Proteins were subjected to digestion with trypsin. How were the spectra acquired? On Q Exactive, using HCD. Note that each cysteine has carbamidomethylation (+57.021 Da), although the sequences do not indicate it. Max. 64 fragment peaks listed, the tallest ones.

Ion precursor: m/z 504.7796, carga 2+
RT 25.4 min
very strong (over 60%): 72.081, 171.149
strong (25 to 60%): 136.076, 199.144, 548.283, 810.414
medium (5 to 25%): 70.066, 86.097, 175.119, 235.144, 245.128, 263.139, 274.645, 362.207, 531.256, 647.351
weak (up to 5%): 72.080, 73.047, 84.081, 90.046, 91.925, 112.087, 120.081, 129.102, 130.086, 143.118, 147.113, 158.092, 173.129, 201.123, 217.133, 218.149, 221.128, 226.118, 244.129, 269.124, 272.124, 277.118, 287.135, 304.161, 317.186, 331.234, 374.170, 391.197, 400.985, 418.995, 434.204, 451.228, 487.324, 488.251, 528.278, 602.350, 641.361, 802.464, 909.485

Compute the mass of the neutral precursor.
Mass (neutral) 1007.545 Da, computed as (m/z − 1.00728) × 2.

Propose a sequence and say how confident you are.
1) VVYVPFER (near certain)

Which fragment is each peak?
175.12 (y1), 304.16 (y2), 451.23 (y3), 548.28 (y4), 274.65 (y4^2), 647.35 (y5), 810.41 (y6), 909.49 (y7), 199.14 (b2), 362.21 (b3), 158.09 (y1-NH3), 287.14 (y2-NH3), 434.20 (y3-NH3), 531.26 (y4-NH3), 171.15 (a2), 217.13 (internal PF-CO), 235.14 (internal VY-CO), 245.13 (internal PF), 263.14 (internal VY), 277.12 (internal FE), 374.17 (internal PFE), 70.07 (P immonium), 72.08 (V immonium), 112.09 (R-NH3 immonium), 120.08 (F immonium), 136.08 (Y immonium)

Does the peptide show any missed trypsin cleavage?
Missed sites: 0.

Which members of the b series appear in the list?
b2 and b3.

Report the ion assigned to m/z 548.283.
The peak at m/z 548.283 is the ion y4, which here means the last 4 residues (PFER), charge 1+.